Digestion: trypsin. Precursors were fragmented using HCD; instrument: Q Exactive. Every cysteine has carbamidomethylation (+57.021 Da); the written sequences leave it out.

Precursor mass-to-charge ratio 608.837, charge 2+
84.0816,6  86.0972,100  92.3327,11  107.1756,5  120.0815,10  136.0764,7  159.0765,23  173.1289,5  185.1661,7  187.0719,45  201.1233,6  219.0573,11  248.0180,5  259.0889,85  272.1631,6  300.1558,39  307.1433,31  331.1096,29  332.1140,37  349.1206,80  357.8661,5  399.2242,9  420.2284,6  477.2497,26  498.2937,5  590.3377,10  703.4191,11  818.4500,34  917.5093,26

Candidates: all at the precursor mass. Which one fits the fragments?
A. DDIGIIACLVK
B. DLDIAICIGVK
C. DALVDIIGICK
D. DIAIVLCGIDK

C
The b and y ions that match come to 2 for A, 0 for B, 10 for C and 2 for D.

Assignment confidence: 99%
Matched peaks:
84.0816	immonium K-NH3
86.0972	immonium L/I
159.0765	a2
187.0719	b2
272.1631	a3
300.1558	b3
307.1433	y2
399.2242	b4
420.2284	y3
477.2497	y4
590.3377	y5
703.4191	y6
818.4500	y7
917.5093	y8